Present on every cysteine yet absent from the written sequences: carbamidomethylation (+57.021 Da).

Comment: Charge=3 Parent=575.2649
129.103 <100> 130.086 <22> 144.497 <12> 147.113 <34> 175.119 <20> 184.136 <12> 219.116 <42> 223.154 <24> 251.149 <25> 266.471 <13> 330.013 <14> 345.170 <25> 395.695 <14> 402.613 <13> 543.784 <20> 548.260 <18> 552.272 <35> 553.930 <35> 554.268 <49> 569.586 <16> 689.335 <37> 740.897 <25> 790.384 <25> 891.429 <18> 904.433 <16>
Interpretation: TRDM[Oxidation]GGQATTHEFTR - 90%
Modified residues: oxidation on M4
Bonds covered: 5 of 14
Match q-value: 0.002
Neutral mass: 1722.773 Da
Peaks accounted for: 175.119 [y1+]; 345.170 [y5++]; 395.695 [y6++]; 552.272 [y4+]; 553.930 [parent-CH4SO+++]; 554.268 [parent-CH4SO+++ isotope]; 569.586 [parent-NH3+++]; 689.335 [y5+]; 790.384 [y6+]; 891.429 [y7+]

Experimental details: The sample was obtained from Aspergillus brasiliensis CBS 101740. Recorded for this sample: strain: CBS 101740; material: conidia; treatment: pulsed light; dose: 1.24 J/cm2. The protease used was trypsin. Measured on Q Exactive HF.